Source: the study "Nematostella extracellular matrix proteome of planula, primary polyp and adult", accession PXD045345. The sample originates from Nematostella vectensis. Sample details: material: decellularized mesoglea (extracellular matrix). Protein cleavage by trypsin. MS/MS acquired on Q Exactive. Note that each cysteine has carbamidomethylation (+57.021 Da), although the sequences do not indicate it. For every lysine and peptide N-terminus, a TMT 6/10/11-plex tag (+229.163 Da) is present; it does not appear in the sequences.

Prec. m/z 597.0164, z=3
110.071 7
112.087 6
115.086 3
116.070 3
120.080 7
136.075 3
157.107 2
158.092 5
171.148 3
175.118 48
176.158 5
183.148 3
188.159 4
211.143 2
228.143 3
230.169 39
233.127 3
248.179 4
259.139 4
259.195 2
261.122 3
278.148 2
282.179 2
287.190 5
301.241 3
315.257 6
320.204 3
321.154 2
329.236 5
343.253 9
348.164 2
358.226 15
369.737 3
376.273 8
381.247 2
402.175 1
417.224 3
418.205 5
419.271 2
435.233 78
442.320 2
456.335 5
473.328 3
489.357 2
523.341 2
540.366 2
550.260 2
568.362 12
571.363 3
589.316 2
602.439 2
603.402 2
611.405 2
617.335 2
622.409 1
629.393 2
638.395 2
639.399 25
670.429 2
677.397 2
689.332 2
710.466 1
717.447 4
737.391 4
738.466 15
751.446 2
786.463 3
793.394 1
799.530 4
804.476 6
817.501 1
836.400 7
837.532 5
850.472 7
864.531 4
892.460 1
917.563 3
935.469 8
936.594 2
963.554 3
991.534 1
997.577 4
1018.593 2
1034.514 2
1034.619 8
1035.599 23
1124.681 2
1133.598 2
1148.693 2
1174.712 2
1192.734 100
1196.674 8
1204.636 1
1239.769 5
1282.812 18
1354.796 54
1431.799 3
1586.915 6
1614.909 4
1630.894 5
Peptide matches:
- GAPLAVVVFRDPYR (confidence 0.99)
Elemental formula: C81[13C]4H134N21[15N]O20 | Precursor mass error: +1.4 ppm | Cleavages seen: 10 of 13 | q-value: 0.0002 | Protein match: Large ribosomal subunit protein uL2 (NEMVEDRAFT_v1g234970, A7S5T9) | Position in protein: 55-68 | Precursor neutral mass: 1788.027 Da
Peak annotations:
mz,ion
435.233,y(3)
1354.796,b(11)
175.118,y(1)
230.169,whole tag
639.399,b(5)
358.226,b(2)
738.466,b(6)
568.362,b(4)
935.469,y(7)-NH3
836.400,y(6)-NH3
120.080,imm. F
112.087,imm. R-NH3
1586.915,a(13)
837.532,b(7)
418.205,y(3)-NH3
158.092,y(1)-NH3
1239.769,b(10)
287.190,b(1)
1614.909,b(13)
233.127,int(PY-CO)
1431.799,y(12)
417.224,y(3)-H2O
183.148,int(PL-CO)
136.075,imm. Y
261.122,int(PY)
282.179,int(APL)
550.260,y(4)
321.154,y(2)-NH3
611.405,a(5)
936.594,b(8)
157.107,y(1)-H2O
1133.598,y(9)-NH3
689.332,y(5)-NH3
211.143,int(PL)
381.247,int(PLAV)
259.195,a(1)
540.366,a(4)
1204.636,y(10)-NH3